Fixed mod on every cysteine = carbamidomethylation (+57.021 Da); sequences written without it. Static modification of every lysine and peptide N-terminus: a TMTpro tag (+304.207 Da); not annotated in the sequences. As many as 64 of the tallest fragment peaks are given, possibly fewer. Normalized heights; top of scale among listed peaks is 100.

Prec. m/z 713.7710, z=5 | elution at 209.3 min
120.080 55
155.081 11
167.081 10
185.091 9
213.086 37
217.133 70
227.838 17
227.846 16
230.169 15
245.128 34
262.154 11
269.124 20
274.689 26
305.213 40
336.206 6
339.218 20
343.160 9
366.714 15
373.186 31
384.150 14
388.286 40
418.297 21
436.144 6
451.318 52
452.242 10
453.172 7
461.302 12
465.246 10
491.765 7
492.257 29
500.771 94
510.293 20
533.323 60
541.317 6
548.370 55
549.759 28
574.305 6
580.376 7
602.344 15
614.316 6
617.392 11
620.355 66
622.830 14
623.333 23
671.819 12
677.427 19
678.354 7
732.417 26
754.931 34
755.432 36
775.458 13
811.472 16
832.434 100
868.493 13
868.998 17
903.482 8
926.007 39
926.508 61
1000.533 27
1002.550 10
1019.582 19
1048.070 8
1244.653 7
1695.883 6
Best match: LDSPDPFKLNDPFQPFPGNDS(+79.97)PK - 99%
Chemical formula: C142[13C]21H246N31[15N]6O49P; Monoisotopic mass: 3563.8159 Da; Precursor error: +0.8 ppm; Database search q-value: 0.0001; Stretches of unproven order: P4-D5, P6-K8, P12-F13, P15-F16, P17-S21
Interpreted peaks: 120.080 is Imm-F, 155.081 is PG internal, 167.081 is SP-H2O internal, 185.091 is SP internal, 213.086 is PD internal, 217.133 is PF-CO internal, 245.128 is PF internal, 269.124 is PGN internal, 274.689 is y2++, 305.213 is tag ion, 343.160 is LND internal, 366.714 is y4-H3PO4++, 373.186 is PFQ internal, 384.150 is PGND internal, 418.297 is b1, 451.318 is y1, 452.242 is y6-H3PO4++, 500.771 is y7-H3PO4++, 533.323 is b2, 548.370 is y2, 549.759 is y7++, 574.305 is y8-H3PO4++, 580.376 is FK internal, 602.344 is b3-H2O, 617.392 is y3-H3PO4, 620.355 is b3, 622.830 is y9-H3PO4++, 671.819 is y9++, 677.427 is PFK internal, 732.417 is y4-H3PO4, 754.931 is b8++, 755.432 is b8++ iso1, 775.458 is KLND internal, 811.472 is b9++, 832.434 is b5, 868.493 is b10++, 868.998 is b10++ iso1, 903.482 is y6-H3PO4, 926.007 is b11++, 926.508 is b11++ iso1, 1000.533 is y7-H3PO4, 1019.582 is PFKLND internal, 1048.070 is b13++, 1244.653 is y9-H3PO4

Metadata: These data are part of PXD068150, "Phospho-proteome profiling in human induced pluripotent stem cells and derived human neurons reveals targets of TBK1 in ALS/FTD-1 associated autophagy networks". Biological source: Homo sapiens. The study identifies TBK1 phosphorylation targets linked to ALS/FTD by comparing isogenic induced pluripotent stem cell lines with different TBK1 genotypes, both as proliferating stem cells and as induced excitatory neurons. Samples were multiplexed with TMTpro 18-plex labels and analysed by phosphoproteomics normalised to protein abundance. Experimental condition: method: TMTpro 18-plex, Orbitrap HCD MS2. Proteins were subjected to digestion with trypsin. The method of fragmentation was HCD.